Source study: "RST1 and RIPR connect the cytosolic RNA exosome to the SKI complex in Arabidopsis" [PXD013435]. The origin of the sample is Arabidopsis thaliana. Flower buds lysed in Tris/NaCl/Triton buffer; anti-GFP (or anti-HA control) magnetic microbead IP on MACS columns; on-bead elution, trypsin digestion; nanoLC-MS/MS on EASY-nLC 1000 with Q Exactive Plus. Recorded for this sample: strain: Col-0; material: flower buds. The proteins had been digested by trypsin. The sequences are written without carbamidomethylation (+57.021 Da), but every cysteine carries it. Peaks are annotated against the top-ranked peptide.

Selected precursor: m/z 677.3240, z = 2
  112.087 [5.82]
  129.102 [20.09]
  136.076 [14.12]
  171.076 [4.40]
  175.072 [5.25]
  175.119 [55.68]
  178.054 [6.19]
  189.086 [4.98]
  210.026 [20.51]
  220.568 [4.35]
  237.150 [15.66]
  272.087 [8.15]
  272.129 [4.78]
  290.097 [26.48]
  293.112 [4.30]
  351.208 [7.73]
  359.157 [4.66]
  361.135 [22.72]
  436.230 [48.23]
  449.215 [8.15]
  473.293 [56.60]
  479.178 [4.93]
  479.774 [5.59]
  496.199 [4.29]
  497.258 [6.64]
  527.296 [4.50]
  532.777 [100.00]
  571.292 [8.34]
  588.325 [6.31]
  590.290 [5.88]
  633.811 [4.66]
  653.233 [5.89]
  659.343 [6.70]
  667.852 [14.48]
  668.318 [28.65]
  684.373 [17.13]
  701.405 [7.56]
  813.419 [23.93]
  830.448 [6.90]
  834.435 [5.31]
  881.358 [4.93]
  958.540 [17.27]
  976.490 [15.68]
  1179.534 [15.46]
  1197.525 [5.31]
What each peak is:
- y1+, 175.119
- y4+, 473.293
- y5+, 588.325
- y6+, 701.405
- y6++, 351.208
- y7+, 830.448
- y8++, 497.258
- y9++, 532.777
- y10++, 590.290
- y11++, 633.811
- b2+, 175.072
- b3+, 290.097
- b4+, 361.135
- b6+, 653.233
- b8+, 881.358
- b11+, 1179.534
- y5-NH3+, 571.292
- y6-NH3+, 684.373
- y7-NH3+, 813.419
- y8-NH3+, 976.490
- b3-H2O+, 272.087
- precursor-H2O++, 668.318
- internal YE, 293.112
- internal DAYE, 479.178
- R-NH3 immonium, 112.087
- Y immonium, 136.076
First choice: SSDAYELDAARR
Estimated probability: 0.99
Mods: none; Calculated mass: 1352.6321 Da; Precursor neutral mass: 1352.633 Da